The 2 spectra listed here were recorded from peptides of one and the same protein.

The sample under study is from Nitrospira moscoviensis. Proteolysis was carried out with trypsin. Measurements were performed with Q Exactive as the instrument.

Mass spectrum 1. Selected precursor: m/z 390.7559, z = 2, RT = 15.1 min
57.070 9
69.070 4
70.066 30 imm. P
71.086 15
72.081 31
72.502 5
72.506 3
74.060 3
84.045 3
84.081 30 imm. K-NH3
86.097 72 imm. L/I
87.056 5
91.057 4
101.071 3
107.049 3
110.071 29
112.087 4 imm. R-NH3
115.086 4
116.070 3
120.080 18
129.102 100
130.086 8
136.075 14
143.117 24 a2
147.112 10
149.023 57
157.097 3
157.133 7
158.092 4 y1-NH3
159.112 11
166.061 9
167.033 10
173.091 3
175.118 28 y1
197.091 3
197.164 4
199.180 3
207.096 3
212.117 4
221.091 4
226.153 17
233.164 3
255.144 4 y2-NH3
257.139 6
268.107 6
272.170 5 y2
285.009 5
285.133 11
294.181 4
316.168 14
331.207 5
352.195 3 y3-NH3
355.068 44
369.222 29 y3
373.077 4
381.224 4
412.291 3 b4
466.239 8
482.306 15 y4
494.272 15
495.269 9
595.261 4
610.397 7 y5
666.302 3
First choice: GIKLPPR [0.99]

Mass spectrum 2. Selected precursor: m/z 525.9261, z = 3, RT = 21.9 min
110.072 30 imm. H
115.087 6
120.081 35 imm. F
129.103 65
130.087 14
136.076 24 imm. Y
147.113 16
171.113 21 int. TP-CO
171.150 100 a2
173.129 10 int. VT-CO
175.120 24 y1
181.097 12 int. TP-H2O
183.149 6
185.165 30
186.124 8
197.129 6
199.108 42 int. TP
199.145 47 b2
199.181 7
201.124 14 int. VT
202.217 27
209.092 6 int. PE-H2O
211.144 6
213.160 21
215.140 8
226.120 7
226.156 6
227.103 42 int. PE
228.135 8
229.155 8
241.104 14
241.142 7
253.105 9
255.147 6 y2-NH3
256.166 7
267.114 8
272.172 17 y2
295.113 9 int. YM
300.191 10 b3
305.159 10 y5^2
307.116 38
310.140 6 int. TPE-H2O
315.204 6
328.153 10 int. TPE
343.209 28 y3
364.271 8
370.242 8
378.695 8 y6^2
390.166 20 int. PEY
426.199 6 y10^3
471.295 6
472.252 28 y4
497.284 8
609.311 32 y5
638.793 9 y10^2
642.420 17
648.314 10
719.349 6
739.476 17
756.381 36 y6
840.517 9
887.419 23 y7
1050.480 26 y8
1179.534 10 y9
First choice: VVTPEYMFHEAPR [0.99]

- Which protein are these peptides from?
  Pyruvate:ferredoxin oxidoreductase alpha subunit (forA, A0A0K2G835).

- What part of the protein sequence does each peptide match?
  VVTPEYMFHEAPR (38-50), GIKLPPR (232-238).

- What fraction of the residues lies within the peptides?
  A total of 20 of 444 residues (5%).